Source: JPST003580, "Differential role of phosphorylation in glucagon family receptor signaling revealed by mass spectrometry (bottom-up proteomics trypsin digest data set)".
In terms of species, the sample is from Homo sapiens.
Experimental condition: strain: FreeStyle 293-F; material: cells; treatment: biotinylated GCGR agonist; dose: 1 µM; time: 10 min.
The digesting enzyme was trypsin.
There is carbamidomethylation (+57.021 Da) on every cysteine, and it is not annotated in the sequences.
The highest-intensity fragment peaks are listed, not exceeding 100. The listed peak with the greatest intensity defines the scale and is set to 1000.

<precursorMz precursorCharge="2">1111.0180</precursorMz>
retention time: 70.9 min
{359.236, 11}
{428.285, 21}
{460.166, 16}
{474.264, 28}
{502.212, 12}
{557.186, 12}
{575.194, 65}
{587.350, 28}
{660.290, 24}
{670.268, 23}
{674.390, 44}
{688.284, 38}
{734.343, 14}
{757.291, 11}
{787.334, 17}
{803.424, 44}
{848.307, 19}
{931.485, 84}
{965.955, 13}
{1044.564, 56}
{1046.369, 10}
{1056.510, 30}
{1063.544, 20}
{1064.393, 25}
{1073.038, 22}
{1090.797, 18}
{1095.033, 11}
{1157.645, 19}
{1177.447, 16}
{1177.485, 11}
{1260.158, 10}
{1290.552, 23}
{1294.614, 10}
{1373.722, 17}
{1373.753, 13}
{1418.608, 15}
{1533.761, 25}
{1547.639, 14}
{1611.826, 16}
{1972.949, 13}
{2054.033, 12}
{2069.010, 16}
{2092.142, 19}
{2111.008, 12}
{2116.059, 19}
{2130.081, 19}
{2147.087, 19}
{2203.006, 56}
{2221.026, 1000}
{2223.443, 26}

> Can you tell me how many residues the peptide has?
It has 20 residues.

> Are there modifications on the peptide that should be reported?
The answer is no.

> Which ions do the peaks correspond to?
359.236 -> y3 +ALR; 474.264 -> y4 +D; 587.350 -> y5 +L; 674.390 -> y6 +S; 803.424 -> y7 +E; 931.485 -> y8 +Q; 1044.564 -> y9 +L; 1157.645 -> y10 +L; 1373.722 -> y12 +SE; 1533.761 -> y13 +C; 460.166 -> b5; 575.194 -> b6 +D; 688.284 -> b7 +L; 848.307 -> b8 +C; 1064.393 -> b10 +SE; 1177.485 -> b11 +L; 1290.552 -> b12 +L; 1418.608 -> b13 +Q; 1547.639 -> b14 +E; 965.955 -> y17-NH3 2+; 557.186 -> b6-H2O; 670.268 -> b7-H2O; 1046.369 -> b10-H2O; 2221.026 -> prec

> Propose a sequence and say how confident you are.
SGEDADLCSELLQESLDALR
Confidence in the match: 99%
Also possible: none found

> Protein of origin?
E3 ubiquitin-protein ligase HERC2 (HERC2, O95714), residues 214 to 233.

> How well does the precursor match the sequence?
The theoretical m/z is 1111.0181, which gives an error of -0.1 ppm.

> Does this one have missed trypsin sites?
No, none.